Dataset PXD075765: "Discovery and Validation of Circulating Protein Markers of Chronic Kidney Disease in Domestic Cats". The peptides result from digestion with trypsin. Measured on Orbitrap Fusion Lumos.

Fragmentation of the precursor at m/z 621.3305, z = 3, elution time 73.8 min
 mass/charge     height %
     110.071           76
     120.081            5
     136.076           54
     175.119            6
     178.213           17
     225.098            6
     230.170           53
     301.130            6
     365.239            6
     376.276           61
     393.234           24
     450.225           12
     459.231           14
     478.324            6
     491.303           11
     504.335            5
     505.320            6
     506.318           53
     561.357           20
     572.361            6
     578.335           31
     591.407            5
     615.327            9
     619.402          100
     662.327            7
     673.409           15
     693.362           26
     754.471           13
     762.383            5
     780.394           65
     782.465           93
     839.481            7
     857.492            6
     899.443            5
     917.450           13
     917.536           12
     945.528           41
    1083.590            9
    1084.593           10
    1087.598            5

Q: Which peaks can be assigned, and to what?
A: 376.276 = y1 +K[TMT6plex], 491.303 = y2 +D, 578.335 = y3 +S, 693.362 = y4 +D, 780.394 = y5 +S, 917.450 = y6 +H, 459.231 = y6++, 393.234 = b1 +[TMT6plex]-Y, 506.318 = b2 +L, 619.402 = b3 +L, 782.465 = b4 +Y, 945.528 = b5 +Y, 762.383 = y5-H2O, 899.443 = y6-H2O, 450.225 = y6-H2O++, 365.239 = a1, 478.324 = a2, 591.407 = a3, 754.471 = a4, 917.536 = a5, 615.327 = precursor-H2O+++, 225.098 = HS internal, 301.130 = YH internal, 110.071 = imm. H, 136.076 = imm. Y, 230.170 = tag ion

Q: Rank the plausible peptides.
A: [TMT6plex]-YLLYYHSDSDK[TMT6plex]
Posterior probability: 0.99

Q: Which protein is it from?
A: Ig-like domain-containing protein (A0ABI7XR15), residues 79 to 89.

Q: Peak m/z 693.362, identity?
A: m/z: 693.362 | Ion: y4 | Description: the last 4 residues (DSDK), charge 1+